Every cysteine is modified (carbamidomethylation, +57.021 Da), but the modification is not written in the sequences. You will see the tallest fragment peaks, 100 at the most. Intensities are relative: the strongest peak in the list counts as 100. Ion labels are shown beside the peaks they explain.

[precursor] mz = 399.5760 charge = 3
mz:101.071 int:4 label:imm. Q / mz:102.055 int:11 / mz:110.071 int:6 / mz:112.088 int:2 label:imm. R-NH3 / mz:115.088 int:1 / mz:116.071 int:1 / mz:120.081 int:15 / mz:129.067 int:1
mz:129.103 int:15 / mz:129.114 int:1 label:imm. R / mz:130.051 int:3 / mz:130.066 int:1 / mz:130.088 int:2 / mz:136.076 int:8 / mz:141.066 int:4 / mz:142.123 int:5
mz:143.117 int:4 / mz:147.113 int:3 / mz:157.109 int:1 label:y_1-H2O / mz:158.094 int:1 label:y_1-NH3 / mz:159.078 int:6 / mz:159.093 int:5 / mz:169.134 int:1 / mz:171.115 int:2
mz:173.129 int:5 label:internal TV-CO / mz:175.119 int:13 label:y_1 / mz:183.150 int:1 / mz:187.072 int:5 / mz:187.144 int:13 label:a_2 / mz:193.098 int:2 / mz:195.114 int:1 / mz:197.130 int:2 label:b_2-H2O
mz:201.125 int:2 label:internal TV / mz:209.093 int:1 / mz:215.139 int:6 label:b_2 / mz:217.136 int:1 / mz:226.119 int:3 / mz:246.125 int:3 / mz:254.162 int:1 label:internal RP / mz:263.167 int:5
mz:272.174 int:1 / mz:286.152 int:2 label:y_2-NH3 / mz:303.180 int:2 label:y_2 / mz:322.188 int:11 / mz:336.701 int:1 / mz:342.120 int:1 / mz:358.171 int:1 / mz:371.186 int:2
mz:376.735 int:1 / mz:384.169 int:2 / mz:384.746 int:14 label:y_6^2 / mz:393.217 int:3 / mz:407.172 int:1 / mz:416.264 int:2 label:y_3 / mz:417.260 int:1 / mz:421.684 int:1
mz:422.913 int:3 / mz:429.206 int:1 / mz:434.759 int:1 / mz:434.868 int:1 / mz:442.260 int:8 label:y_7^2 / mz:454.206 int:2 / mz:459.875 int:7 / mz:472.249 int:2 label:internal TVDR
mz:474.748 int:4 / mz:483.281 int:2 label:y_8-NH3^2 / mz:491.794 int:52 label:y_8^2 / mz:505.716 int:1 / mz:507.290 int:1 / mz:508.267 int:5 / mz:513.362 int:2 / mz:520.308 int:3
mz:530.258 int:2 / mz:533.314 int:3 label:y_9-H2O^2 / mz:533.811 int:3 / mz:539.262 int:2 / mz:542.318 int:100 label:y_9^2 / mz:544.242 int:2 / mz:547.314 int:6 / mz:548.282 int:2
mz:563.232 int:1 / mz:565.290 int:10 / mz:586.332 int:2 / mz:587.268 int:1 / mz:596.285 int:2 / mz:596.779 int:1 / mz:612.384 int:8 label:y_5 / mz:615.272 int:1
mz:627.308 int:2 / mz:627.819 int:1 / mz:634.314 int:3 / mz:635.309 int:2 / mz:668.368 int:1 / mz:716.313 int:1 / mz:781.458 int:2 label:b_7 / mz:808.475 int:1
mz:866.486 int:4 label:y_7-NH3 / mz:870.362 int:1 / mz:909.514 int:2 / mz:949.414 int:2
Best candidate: ITVDRPVIQR (prob. 0.99)
Modifications: none
Calculated mass: 1195.7037 Da
Error: +2.1 ppm
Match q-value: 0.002
Measured neutral mass: 1195.706 Da
Order not fixed by the main ion series: P6-V7

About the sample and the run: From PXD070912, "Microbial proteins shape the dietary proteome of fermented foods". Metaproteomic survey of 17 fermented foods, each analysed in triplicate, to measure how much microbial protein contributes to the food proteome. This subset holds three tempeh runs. Sample conditions: material: tempeh; extract: SDS lysate, S-Trap tryptic peptides. Protein cleavage by trypsin. Acquisition: HCD on Orbitrap Exploris 480.